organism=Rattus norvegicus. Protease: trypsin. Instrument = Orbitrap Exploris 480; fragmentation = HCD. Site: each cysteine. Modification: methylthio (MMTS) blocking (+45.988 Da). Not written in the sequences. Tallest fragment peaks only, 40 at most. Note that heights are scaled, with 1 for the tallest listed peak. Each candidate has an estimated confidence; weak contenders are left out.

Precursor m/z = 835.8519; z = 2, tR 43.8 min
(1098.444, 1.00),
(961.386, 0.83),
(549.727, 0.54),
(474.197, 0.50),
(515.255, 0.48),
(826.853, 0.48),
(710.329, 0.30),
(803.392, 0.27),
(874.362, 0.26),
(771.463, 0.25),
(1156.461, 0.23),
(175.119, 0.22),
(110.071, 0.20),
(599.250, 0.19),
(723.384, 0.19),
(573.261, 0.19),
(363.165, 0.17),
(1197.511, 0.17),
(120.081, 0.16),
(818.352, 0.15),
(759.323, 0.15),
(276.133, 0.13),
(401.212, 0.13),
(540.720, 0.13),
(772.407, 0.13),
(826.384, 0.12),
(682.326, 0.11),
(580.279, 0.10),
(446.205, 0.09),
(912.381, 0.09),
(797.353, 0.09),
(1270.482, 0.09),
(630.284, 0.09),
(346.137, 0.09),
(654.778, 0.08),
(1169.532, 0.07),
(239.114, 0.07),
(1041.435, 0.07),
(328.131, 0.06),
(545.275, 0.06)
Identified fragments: y1 +R (175.12), y3 +PE (401.21), y4 +N (515.26), y5 +D (630.28), y6 +E (759.32), y7 +D (874.36), y8 +S (961.39), y9 +H (1098.44), y9++ (549.73), y10 +V (1197.51), y10++ (599.25), b3 +(pyro)-QSF (346.14), b4 +Q (474.20), b5 +V (573.26), b6 +H (710.33), b7 +S (797.35), b8 +D (912.38), b9 +E (1041.44), b10 +D (1156.46), b11 +N (1270.48), y9-H2O++ (540.72), y11-NH3++ (654.78), b3-H2O (328.13), a4 (446.21), a6 (682.33), parent-H2O++ (826.85), internal-FQ (276.13), internal-SFQ (363.17), imm. H (110.07), imm. F (120.08)
Putative IDs:
* (pyro)-QSFQVHSDEDNPER (strong, 90%)
Modifications: cyclisation to pyroglutamate on the N-terminus; Calculated mass: 1669.6968 Da; Explained intensity: 84%; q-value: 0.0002; From protein: LYR motif-containing protein 9 (Lyrm9, B2RZD7); Precursor neutral mass: 1669.689 Da